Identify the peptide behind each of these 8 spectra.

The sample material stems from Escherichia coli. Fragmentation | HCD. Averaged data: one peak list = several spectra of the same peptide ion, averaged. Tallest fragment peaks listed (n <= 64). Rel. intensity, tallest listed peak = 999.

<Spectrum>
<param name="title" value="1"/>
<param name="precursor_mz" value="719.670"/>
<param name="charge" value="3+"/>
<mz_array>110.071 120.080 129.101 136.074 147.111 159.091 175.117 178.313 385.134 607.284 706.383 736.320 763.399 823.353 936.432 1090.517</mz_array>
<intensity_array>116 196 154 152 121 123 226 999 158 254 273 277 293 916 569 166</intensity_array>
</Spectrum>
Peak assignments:
* 175.117 = y1 +R
* 607.284 = y5
* 736.320 = y6 +E
* 823.353 = y7 +S
* 936.432 = y8 +L
* 706.383 = b7
* 763.399 = b8 +G
* 1090.517 = b11 +PDN[Deamidated]
* 385.134 = GPDN[Deamidated] internal
* 110.071 = Imm-H
What it could be:
#1 VHLADGLGPDN[Deamidated]MLSEEAMTR [0.90]
Modifications: deamidation on N11
Bonds covered: 8 of 19

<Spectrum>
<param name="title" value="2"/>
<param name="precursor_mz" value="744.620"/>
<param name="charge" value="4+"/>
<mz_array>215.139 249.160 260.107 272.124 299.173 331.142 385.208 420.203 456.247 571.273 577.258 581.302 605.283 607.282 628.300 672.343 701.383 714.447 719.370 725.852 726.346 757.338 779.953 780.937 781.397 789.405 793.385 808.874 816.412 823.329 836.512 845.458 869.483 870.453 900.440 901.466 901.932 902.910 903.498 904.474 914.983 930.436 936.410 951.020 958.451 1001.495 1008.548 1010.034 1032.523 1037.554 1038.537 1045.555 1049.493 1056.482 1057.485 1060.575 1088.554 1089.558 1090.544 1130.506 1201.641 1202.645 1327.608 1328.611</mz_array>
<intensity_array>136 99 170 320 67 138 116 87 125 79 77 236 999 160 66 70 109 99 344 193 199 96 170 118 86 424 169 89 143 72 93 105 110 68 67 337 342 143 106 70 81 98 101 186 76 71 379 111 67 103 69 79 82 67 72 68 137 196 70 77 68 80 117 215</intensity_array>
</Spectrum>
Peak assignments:
* 577.258 = y6
* 823.329 = y8 +MD
* 936.410 = y9 +L
* 1049.493 = y10 +I
* 808.874 = y16^2
* 958.451 = y19^2 +LGE
* 1060.575 = b9
What it could be:
#1 VKWVEGLTFLGESASGHQILMDGNSGDK [0.90]
Modifications: none
Bonds covered: 6 of 27

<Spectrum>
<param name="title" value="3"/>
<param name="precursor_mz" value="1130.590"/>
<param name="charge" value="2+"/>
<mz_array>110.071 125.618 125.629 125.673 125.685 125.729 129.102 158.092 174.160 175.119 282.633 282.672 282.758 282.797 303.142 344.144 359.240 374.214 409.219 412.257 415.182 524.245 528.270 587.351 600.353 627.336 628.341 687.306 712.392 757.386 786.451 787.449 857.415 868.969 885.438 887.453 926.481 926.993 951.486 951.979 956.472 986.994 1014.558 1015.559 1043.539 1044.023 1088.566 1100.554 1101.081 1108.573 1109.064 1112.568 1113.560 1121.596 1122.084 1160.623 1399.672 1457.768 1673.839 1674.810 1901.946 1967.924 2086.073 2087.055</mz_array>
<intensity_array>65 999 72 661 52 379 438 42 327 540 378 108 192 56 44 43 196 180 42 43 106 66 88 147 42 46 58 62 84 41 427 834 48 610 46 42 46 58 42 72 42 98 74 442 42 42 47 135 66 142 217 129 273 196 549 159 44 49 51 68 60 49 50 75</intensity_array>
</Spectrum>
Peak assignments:
* 175.119 = y1 +R
* 359.240 = y3 +AI
* 587.351 = y5 +VE
* 1160.623 = y10
* 787.449 = y14^2
* 868.969 = y15^2 +Y
* 926.481 = y16^2 +D
* 409.219 = b4
* 524.245 = b5 +D
* 687.306 = b6 +Y
* 857.415 = b8 +VA
* 1100.554 = b10 +SR
* 1673.839 = b15
* 1901.946 = b17 +VE
* 951.486 = b17^2
* 986.994 = b18^2 +A
* 2086.073 = b19 +I
* 1043.539 = b19^2
* 158.092 = y1-17
* 1457.768 = y13-17
* 1121.596 = precursor-18^2
* 1122.084 = precursor-17^2
* 110.071 = Imm-H
* 926.993 = y16^2+i
* 951.979 = b17^2+i
* 2087.055 = b19+i
What it could be:
#1 VTAHDYVASRPVFTEVEAIR [0.90]
Modifications: none
Bonds covered: 9 of 19

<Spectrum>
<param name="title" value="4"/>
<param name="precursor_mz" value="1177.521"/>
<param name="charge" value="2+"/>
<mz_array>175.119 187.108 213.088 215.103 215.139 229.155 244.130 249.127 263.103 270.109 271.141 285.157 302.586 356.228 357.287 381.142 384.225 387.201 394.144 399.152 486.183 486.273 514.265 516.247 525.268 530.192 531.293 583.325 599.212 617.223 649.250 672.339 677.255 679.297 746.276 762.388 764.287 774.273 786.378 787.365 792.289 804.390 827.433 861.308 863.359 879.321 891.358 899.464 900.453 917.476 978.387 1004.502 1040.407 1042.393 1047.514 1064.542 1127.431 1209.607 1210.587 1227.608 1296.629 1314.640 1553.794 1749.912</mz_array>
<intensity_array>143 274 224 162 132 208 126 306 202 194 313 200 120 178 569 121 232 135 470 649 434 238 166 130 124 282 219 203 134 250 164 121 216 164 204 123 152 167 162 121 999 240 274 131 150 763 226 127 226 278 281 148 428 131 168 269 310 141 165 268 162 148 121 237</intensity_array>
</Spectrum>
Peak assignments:
* 249.127 = y2 +VM
* 1040.407 = y9
* 1127.431 = y10 +S
* 271.141 = b3 +VGN
* 384.225 = b4 +L
* 531.293 = b5 +F
* 804.390 = b8 +SAD
* 917.476 = b9 +L
* 1064.542 = b10 +F
* 1227.608 = b11 +Y
* 1314.640 = b12 +S
* 514.265 = b5-17
* 672.339 = b7-17
* 786.378 = b8-18
* 787.365 = b8-17
* 899.464 = b9-18
* 900.453 = b9-17
* 1047.514 = b10-17
* 1209.607 = b11-18
* 1210.587 = b11-17
* 1296.629 = b12-18
* 356.228 = a4
* 270.109 = PDG internal
* 285.157 = GNL internal
* 394.144 = MFD internal
* 399.152 = PDGE internal
* 530.192 = PDGEM internal
* 677.255 = PDGEMF internal
What it could be:
#1 VGNLFSADLFYSPDGEMFDVM [0.90]
Modifications: none
Bonds covered: 9 of 20

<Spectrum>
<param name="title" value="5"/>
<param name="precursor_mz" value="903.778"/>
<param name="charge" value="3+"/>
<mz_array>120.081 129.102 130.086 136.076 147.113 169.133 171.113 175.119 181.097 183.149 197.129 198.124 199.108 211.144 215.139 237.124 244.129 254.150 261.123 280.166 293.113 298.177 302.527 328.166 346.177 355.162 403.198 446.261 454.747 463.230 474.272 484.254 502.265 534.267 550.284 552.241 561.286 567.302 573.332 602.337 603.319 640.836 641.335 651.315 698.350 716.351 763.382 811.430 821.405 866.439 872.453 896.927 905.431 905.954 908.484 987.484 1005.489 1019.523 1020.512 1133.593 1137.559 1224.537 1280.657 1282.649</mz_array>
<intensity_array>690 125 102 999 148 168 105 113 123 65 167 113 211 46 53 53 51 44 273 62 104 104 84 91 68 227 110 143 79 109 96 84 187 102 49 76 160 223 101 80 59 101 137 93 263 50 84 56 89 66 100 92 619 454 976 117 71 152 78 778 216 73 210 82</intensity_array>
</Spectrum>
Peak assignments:
* 147.113 = y1 +K
* 446.261 = y4 +ALD
* 561.286 = y5 +D
* 698.350 = y6 +H
* 811.430 = y7 +L
* 908.484 = y8 +P
* 454.747 = y8^2
* 1133.593 = y10 +PQ
* 567.302 = y10^2
* 1280.657 = y11 +F
* 640.836 = y11^2
* 197.129 = b2 +VP
* 298.177 = b3 +T
* 502.265 = b5 +FG
* 1137.559 = b11
* 129.102 = y1-18
* 130.086 = y1-17
* 244.129 = y2-18
* 1019.523 = y9-17
* 280.166 = b3-18
* 484.254 = b5-18
* 169.133 = a2
* 474.272 = a5
* 171.113 = PT-28 internal
* 181.097 = PT-18 internal
* 183.149 = PL-28 internal
* 199.108 = PT internal
* 211.144 = PL internal
* 293.113 = YE internal
* 328.166 = PTF-18 internal
* 346.177 = PTF internal
* 403.198 = PTFG internal
* 463.230 = PLHD internal
* 534.267 = PLHDA internal
* 603.319 = PTFGVT internal
* 120.081 = Imm-F
* 136.076 = Imm-Y
* 641.335 = y11^2+i
* 1020.512 = y9-17+i
What it could be:
#1 VPTFGVTYTGNYEFPQPLHDALDK [0.99]
Modifications: none
Bonds covered: 12 of 23

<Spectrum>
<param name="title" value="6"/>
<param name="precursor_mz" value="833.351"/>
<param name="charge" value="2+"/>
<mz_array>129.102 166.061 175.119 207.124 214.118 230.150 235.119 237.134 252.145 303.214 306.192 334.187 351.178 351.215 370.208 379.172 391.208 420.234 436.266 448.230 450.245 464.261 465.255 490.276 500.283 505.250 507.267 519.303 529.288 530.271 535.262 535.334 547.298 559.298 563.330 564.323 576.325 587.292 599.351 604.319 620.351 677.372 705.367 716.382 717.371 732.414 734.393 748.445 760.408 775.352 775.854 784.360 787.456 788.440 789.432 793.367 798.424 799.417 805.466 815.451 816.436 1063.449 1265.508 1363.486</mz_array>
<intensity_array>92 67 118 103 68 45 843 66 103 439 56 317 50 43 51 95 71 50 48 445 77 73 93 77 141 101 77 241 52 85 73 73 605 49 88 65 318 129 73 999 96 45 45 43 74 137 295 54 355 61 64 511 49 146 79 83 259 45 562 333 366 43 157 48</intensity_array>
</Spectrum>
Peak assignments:
* 175.119 = y1 +R
* 303.214 = y2 +K
* 1363.486 = b11
* 1063.449 = b9-98
* 1265.508 = b11-98
* 784.360 = precursor-98^2
What it could be:
#1 VMYVRS[Phospho]DDDSDKR [0.85]
#2 VMYVRSDDDS[Phospho]DKR [0.05]
Modifications: phosphorylation on S6
Bonds covered: 2 of 12

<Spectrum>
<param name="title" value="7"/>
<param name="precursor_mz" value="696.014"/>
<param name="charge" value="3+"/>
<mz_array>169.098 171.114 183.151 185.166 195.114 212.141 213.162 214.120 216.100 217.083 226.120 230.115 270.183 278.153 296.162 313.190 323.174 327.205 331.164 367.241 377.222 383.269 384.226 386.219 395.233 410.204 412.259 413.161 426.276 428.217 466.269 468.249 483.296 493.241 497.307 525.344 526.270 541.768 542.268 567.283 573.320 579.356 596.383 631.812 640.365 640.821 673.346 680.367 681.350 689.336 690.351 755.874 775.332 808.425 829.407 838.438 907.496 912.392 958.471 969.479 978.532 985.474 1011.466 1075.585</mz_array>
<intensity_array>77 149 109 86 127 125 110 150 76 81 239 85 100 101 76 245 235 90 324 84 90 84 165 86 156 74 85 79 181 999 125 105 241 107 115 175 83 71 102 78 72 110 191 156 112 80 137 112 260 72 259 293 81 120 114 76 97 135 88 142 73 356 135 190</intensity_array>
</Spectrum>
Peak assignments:
* 567.283 = y5
* 680.367 = y6 +L
* 808.425 = y7 +Q
* 907.496 = y8 +V
* 978.532 = y9 +A
* 1075.585 = y10 +P
* 958.471 = y17^2
* 171.114 = b2 +VA
* 912.392 = b8
* 1011.466 = b9 +V
* 985.474 = y18-17^2
* 468.249 = b5-64
What it could be:
#1 VADVM[Oxidation]QHDVPAVQLDASFK [0.90]
Modifications: oxidation on M5
Bonds covered: 8 of 18

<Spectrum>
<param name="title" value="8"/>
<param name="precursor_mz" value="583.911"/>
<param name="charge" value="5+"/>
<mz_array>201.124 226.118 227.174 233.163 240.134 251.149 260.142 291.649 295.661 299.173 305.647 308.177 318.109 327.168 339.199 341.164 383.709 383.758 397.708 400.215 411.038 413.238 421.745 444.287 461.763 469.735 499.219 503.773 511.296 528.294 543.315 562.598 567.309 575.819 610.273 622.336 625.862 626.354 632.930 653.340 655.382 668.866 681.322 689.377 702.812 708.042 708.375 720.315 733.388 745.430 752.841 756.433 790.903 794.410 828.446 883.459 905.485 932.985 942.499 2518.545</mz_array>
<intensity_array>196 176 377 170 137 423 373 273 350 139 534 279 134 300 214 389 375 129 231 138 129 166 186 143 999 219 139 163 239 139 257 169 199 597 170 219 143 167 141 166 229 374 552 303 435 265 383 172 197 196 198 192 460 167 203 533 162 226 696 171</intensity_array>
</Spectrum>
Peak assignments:
* 413.238 = y8^2
* 461.763 = y9^2 +P
* 308.177 = y9^3
* 511.296 = y10^2 +V
* 668.866 = y13^2 +SVE
* 733.388 = y14^2 +E
* 790.903 = y15^2 +D
* 932.985 = y18^2 +VGK
* 622.336 = y18^3
* 708.042 = y21^3 +GSI
* 305.647 = b5^2
* 681.322 = b6 +A
* 341.164 = b6^2
* 794.410 = b7 +L
* 397.708 = b7^2
* 469.735 = b9^2 +GS
* 575.819 = b11^2 +IV
* 883.459 = b17^2
* 905.485 = y9-17
* 201.124 = SI internal
* 400.215 = VGKD internal
* 708.375 = y21^3+i
What it could be:
#1 VRHGC[Carbamidomethyl]ALGSIVGKDESVEVPSVGGRPPR [0.90]
Modifications: carbamidomethylation on C5
Bonds covered: 13 of 27